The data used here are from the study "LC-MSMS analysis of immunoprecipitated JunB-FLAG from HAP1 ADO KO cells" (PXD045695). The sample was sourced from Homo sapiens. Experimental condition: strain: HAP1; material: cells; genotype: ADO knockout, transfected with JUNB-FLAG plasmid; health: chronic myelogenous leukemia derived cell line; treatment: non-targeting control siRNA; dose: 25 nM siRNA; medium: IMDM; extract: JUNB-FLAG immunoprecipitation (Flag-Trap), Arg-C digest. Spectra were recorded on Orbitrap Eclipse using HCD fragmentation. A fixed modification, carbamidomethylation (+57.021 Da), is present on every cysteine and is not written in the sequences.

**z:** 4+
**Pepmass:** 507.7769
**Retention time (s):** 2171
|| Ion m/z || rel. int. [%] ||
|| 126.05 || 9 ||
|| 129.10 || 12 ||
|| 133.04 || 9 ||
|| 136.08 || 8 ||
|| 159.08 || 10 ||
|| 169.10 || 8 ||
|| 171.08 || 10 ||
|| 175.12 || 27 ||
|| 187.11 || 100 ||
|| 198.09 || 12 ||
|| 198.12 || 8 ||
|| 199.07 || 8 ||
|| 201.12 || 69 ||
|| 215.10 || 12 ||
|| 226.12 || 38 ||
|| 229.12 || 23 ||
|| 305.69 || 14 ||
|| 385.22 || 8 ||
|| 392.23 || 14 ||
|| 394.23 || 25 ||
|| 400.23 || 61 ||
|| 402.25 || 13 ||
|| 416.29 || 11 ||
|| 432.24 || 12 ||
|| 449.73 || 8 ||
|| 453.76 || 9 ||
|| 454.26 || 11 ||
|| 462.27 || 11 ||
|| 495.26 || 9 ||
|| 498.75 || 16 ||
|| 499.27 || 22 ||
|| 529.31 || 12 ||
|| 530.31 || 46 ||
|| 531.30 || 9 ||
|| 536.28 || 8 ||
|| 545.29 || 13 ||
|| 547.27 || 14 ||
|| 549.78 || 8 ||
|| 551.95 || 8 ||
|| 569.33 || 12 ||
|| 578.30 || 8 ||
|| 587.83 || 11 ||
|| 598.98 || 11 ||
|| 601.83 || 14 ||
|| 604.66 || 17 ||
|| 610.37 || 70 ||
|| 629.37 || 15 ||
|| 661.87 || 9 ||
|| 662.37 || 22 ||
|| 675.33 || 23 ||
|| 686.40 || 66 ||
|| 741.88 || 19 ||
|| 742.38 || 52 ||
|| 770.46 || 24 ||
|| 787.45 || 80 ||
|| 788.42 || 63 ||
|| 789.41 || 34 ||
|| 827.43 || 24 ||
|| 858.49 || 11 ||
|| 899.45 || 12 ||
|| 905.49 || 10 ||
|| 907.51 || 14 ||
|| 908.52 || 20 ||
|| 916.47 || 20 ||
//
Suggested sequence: ESPSLASREGKYIPLPQR, uncertain
Ion assignments: 175.12 [y(1)] | 400.23 [y(3)] | 610.37 [y(5)] | 305.69 [y(5)^2] | 453.76 [y(16)^4] | 199.07 [b(2)-H2O] | 136.08 [immonium Y]